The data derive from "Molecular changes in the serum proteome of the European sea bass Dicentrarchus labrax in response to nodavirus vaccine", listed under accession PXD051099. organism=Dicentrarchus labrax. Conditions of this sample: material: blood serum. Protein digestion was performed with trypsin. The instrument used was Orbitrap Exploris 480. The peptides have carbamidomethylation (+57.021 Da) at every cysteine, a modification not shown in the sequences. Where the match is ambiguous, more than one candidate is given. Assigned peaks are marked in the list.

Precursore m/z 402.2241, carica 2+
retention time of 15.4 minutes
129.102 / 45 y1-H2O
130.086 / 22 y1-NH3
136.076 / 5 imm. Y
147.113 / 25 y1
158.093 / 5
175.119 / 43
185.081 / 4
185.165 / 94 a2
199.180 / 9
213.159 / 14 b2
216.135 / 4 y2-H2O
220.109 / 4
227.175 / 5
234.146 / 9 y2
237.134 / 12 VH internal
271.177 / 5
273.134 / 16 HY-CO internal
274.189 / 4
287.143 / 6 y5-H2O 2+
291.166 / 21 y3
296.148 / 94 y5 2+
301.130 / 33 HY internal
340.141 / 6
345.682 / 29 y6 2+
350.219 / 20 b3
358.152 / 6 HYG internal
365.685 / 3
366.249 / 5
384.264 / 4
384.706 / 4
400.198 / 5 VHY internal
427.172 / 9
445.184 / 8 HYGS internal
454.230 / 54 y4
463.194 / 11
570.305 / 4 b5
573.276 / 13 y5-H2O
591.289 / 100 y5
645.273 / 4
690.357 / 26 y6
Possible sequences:
* LVHYGSK (99%)
Modifications: none
Elemental formula: C37H58N10O10
Calculated mass: 802.4337 Da
Mass error: -0.1 ppm
Matched intensity: 84%
Precursor neutral mass: 802.434 Da